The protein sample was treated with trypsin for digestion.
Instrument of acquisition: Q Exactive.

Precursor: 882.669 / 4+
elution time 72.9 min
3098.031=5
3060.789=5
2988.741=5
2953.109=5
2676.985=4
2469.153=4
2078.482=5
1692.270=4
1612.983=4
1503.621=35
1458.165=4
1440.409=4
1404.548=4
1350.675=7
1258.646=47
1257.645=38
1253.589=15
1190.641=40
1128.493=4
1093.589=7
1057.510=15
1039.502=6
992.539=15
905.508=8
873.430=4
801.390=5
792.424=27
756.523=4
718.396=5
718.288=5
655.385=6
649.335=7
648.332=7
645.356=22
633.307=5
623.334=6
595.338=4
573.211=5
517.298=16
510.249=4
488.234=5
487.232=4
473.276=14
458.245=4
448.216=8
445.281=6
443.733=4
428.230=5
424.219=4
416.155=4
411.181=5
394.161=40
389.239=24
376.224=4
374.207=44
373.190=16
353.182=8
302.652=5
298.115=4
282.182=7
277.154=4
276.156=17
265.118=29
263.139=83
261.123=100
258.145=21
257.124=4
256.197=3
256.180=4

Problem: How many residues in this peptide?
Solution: 30 amino acid residues.

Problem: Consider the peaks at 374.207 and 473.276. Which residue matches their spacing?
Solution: They sit 99.069 apart, and that matches valine (V) (residue mass 99.068).

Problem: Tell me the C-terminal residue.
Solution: K (lysine).

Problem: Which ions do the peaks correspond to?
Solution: 257.124 is QQ internal; 258.145 is y(2)-H2O; 261.123 is b(2); 276.156 is y(2); 277.154 is YL internal; 373.190 is LVC[Carbamidomethyl] internal; 374.207 is b(3); 376.224 is YLV internal; 389.239 is y(3); 411.181 is C[Carbamidomethyl]LH internal; 445.281 is a(4); 473.276 is b(4); 510.249 is VC[Carbamidomethyl]LH internal; 517.298 is y(4); 633.307 is b(5); 645.356 is y(5); 792.424 is y(6); 801.390 is y(13)++; 905.508 is y(7); 992.539 is y(8); 1039.502 is b(9)-H2O; 1057.510 is b(9); 1093.589 is y(9); 1190.641 is y(10); 1350.675 is y(11)

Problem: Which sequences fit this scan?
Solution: PYLVC[Carbamidomethyl]LHSSPITC[Carbamidomethyl]SSHSHNC[Carbamidomethyl]PTSLFQQIEK
Confidence: very strong